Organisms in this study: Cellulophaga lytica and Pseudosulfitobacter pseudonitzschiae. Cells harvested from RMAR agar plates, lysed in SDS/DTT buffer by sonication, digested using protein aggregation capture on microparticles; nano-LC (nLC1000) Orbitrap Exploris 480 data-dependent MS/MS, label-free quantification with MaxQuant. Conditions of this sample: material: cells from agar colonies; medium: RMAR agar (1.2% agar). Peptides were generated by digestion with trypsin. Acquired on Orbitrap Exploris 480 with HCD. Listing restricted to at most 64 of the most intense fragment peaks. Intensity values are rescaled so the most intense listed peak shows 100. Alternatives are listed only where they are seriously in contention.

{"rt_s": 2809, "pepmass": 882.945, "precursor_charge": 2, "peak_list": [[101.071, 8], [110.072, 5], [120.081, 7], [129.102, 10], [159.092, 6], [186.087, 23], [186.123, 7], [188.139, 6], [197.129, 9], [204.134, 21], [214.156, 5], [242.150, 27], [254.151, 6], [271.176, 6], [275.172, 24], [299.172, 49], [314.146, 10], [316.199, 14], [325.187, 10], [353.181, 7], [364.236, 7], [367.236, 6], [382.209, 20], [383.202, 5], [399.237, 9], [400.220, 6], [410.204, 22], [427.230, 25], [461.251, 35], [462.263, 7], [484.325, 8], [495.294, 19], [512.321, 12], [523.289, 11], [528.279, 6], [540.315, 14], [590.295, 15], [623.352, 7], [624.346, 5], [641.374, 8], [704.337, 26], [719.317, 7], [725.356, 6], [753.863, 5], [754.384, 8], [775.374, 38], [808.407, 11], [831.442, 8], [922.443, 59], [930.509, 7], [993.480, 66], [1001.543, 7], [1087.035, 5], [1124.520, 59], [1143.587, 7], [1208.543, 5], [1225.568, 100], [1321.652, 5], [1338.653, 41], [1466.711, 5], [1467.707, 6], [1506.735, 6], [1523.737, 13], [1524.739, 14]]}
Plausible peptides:
#1 GAIGQLTMAFANEWAGK (confidence 99%)
Elemental formula: C79H121N21O23S; Calculated mass: 1763.8665 Da; Share of listed intensity explained: 77%; Cleavages seen: 13 of 16; Organism: Cellulophaga lytica; Stretches of unproven order: G1-I3, G16-K17
Peak assignments:
m/z 1225.57: y11
m/z 993.48: y9
m/z 1124.52: y10
m/z 922.44: y8
m/z 299.17: b4
m/z 1338.65: y12
m/z 775.37: y7
m/z 461.25: y4
m/z 242.15: b3
m/z 704.34: y6
m/z 427.23: b5
m/z 275.17: y3
m/z 186.09: int(GQ)
m/z 410.20: b5-NH3
m/z 204.13: y2
m/z 590.30: y5
m/z 1524.74: y14 M+1
m/z 540.32: b6
m/z 1523.74: y14
m/z 512.32: a6
m/z 523.29: b6-NH3
m/z 129.10: y1-H2O
m/z 399.24: a5
m/z 101.07: a2
m/z 120.08: imm(F)
m/z 623.35: b7-H2O
m/z 186.12: y2-H2O
m/z 271.18: a4
m/z 400.22: int(GQLT)
m/z 1467.71: y13 M+1
m/z 159.09: imm(W)
m/z 214.16: a3
m/z 1208.54: y11-NH3
m/z 1466.71: y13
m/z 753.86: y14-NH3^2